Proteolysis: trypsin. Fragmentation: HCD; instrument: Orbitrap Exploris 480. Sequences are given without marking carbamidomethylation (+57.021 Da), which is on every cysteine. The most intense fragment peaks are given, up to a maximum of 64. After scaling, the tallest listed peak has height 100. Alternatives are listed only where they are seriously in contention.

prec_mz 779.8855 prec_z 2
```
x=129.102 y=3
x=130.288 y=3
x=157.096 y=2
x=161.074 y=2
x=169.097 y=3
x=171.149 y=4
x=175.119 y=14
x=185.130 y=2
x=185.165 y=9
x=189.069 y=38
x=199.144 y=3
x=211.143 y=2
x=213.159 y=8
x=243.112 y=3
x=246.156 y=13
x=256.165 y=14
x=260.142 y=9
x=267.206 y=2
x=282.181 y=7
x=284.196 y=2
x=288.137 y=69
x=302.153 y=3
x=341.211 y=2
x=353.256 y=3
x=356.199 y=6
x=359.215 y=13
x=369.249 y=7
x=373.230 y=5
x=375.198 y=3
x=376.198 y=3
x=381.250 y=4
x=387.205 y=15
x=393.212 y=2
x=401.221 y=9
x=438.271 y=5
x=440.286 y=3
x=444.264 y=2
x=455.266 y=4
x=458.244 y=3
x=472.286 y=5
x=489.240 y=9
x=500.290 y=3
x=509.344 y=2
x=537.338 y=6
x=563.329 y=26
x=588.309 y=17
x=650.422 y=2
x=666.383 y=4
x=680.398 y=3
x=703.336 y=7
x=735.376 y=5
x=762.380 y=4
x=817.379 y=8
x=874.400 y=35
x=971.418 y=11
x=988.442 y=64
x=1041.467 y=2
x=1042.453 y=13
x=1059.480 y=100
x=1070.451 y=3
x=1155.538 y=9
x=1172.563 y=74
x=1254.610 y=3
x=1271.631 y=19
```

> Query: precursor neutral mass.
Neutral mass: 1557.756 Da; formula: (m/z − 1.00728) × 2.

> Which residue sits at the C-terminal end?
Arginine [R].

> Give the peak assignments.
175.119 y1 +R, 246.156 y2 +A, 375.198 y3 +E, 489.240 y4 +N, 588.309 y5 +V, 703.336 y6 +D, 817.379 y7 +N, 874.400 y8 +G, 988.442 y9 +N, 1059.480 y10 +A, 1172.563 y11 +L, 1271.631 y12 +V, 189.069 b2 +MG, 288.137 b3 +V, 387.205 b4 +V, 500.290 b5 +L, 971.418 y9-NH3, 1041.467 y10-H2O, 1042.453 y10-NH3, 1155.538 y11-NH3, 1254.610 y12-NH3, 161.074 a2, 260.142 a3, 129.102 int(GV-CO), 157.096 int(GV), 171.149 int(VV-CO), 185.165 int(VL-CO), 199.144 int(VV), 213.159 int(VL), 256.165 int(GVV), 284.196 int(VLA), 369.249 int(GVVL)

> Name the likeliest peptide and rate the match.
MGVVLANGNDVNEAR (99%)